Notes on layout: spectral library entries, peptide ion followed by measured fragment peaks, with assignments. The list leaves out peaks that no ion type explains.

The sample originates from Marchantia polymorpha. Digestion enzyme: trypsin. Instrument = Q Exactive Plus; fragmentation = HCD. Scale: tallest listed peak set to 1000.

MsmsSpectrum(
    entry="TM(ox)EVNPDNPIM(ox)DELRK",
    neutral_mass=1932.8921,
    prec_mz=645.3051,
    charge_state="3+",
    ions=[(102.055,114,"immonium E"),(129.102,171,"y1-H2O"),(147.113,212,"y1"),(185.092,352,"b2-CH4SO"),(201.123,260,"int(EV-CO)"),(211.108,108,"int(EV-H2O)"),(213.087,239,"int(PD)"),(229.118,106,"int(EV)"),(243.133,120,"int(EL)"),(249.090,706,"b2"),(327.130,417,"int(NPD)"),(343.160,130,"int(EVN)"),(376.154,117,"int(M(ox)EV)"),(378.132,547,"b3"),(416.297,148,"y3"),(441.173,106,"int(NPDN)"),(449.207,142,"a4"),(477.201,273,"b4"),(477.273,125,"y8-CH4SO++"),(509.273,563,"y8++"),(545.342,196,"y4"),(566.292,306,"y9++"),(591.242,314,"b5"),(640.333,180,"y11-CH4SO++"),(660.365,187,"y5"),(663.820,127,"y11-NH3++"),(672.334,1000,"y11++"),(720.846,170,"y12-NH3++"),(729.353,427,"y12++"),(743.403,318,"y6-CH4SO"),(778.888,133,"y13++"),(807.403,660,"y6"),(811.413,106,"y14-CH4SO++"),(834.409,157,"y14-H2O++"),(843.412,288,"y14++"),(917.363,147,"b8"),(920.480,115,"y7"),(1017.536,519,"y8"),(1131.573,174,"y9"),(1343.649,150,"y11")]
)
How sure: 99%

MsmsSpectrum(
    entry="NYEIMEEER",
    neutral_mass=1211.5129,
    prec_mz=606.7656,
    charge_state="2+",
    ions=[(102.055,184,"immonium E"),(104.053,55,"immonium M"),(136.075,671,"immonium Y"),(175.119,370,"y1"),(250.118,1000,"a2"),(261.087,148,"b2-NH3"),(265.118,83,"int(YE-CO)"),(278.113,458,"b2"),(293.113,121,"int(YE)"),(304.161,172,"y2"),(390.129,104,"b3-NH3"),(407.156,433,"b3"),(433.200,130,"y3"),(562.244,153,"y4"),(693.288,775,"y5"),(806.370,764,"y6"),(917.398,160,"y7-H2O"),(935.410,960,"y7")]
)
How sure: 99%

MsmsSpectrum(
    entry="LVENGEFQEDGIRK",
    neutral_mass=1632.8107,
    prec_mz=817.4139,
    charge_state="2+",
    ions=[(129.102,108,"y1-H2O"),(147.112,126,"y1"),(185.165,1000,"a2"),(213.160,679,"b2"),(229.119,86,"int(VE)"),(303.213,204,"y2"),(342.201,115,"b3"),(473.317,440,"y4"),(588.347,163,"y5"),(589.787,105,"y10++"),(642.301,78,"b6"),(646.813,302,"y11++"),(702.326,264,"y12-H2O++"),(711.334,927,"y12++"),(717.388,187,"y6"),(760.867,393,"y13++"),(808.900,416,"precursor-NH3++"),(845.446,300,"y7"),(992.512,397,"y8"),(1121.548,98,"y9"),(1178.573,382,"y10"),(1292.618,399,"y11"),(1421.658,482,"y12")]
)
How sure: 99%

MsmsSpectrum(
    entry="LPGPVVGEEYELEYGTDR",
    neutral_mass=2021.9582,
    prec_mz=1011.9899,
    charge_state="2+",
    ions=[(127.087,43,"int(PG-CO)"),(136.075,74,"immonium Y"),(155.081,171,"int(PG)"),(169.133,87,"int(PV-CO)"),(175.119,290,"y1"),(183.149,268,"a2"),(197.128,69,"int(PV)"),(211.143,178,"b2"),(252.134,34,"int(PGP)"),(254.150,156,"int(GPV)"),(268.165,59,"b3"),(296.197,57,"int(PVV)"),(351.202,355,"int(PGPV)"),(353.217,75,"int(GPVV)"),(436.291,110,"a5"),(448.211,150,"y4"),(450.270,313,"int(PGPVV)"),(464.287,161,"b5"),(535.359,163,"a6"),(563.354,259,"b6"),(611.278,211,"y5"),(740.321,125,"y6"),(853.407,156,"y7"),(878.406,225,"y15++"),(906.916,147,"y16++"),(955.442,1000,"y17++"),(982.446,116,"y8"),(1145.510,172,"y9"),(1274.548,143,"y10"),(1403.595,134,"y11"),(1412.701,44,"b13"),(1460.614,949,"y12"),(1559.679,396,"y13"),(1812.830,229,"y16")]
)
How sure: 99%

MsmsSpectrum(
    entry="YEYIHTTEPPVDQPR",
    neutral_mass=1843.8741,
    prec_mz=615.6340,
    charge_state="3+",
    ions=[(101.071,62,"immonium Q"),(102.055,135,"immonium E"),(110.071,178,"immonium H"),(136.075,1000,"immonium Y"),(169.133,74,"int(PV-CO)"),(175.119,160,"y1"),(197.128,58,"int(PV)"),(239.113,72,"int(HT)"),(265.118,471,"a2"),(272.172,57,"y2"),(293.111,298,"b2"),(356.194,281,"y6++"),(400.229,237,"y3"),(404.718,804,"y7++"),(414.211,73,"int(YIH)"),(515.255,223,"y4"),(629.807,69,"y11-H2O++"),(638.814,137,"y11++"),(711.378,629,"y6"),(808.431,391,"y7"),(890.410,75,"b7-H2O"),(1019.445,71,"b8-H2O"),(1037.456,114,"b8"),(1038.505,93,"y9"),(1139.553,87,"y10")]
)
How sure: 99%

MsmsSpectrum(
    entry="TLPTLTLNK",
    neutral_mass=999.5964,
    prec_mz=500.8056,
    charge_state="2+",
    ions=[(129.102,257,"y1-H2O"),(130.086,164,"y1-NH3"),(147.112,265,"y1"),(171.112,140,"int(PT-CO)"),(187.144,1000,"a2"),(197.128,38,"b2-H2O"),(199.107,103,"int(PT)"),(215.138,247,"b2"),(228.133,40,"int(LN)"),(261.155,73,"y2"),(294.180,64,"b3-H2O"),(374.239,45,"y3"),(393.739,675,"y7++"),(395.226,44,"b4-H2O"),(413.236,59,"b4"),(475.287,115,"y4"),(491.795,64,"precursor-H2O++"),(508.315,37,"b5-H2O"),(588.372,190,"y5"),(689.420,199,"y6"),(768.455,59,"y7-H2O"),(786.472,469,"y7")]
)
How sure: 99%